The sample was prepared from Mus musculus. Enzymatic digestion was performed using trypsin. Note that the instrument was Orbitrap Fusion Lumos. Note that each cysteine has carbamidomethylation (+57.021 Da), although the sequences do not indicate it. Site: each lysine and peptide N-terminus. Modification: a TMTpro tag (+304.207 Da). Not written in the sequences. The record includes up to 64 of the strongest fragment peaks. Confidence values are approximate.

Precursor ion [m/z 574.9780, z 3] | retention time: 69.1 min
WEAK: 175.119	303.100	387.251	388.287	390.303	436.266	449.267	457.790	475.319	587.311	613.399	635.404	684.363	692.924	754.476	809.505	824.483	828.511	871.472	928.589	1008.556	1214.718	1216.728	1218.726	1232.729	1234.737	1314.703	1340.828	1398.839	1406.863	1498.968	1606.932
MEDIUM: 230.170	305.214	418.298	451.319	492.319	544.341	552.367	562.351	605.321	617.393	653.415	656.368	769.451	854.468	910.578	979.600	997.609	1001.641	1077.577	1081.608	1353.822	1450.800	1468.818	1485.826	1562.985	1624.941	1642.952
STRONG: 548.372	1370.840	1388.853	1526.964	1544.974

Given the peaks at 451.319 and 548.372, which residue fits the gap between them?
The residue matching the gap of 97.053 is proline (P), residue mass 97.053.

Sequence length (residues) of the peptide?
Its length is 9 residues.

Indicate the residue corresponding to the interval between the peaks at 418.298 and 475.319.
Measured gap 57.021 versus residue mass 57.021: a match to glycine (G).

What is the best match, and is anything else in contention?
{"LGS[Phospho]PIRS[Phospho]PK": 0.99}

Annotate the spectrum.
y1 at 451.319, y2 at 548.372, y4 at 871.472, y6 at 1081.608, b1 at 418.298, b2 at 475.319, b6 at 1008.556, y3-H3PO4 at 617.393, y4-H3PO4^2+ at 387.251, y6-H3PO4^2+ at 492.319, b3-H3PO4 at 544.341, b5-H3PO4 at 754.476, b6-H3PO4 at 910.578, b7-H3PO4 at 1077.577, a1 at 390.303, tag ion at 305.214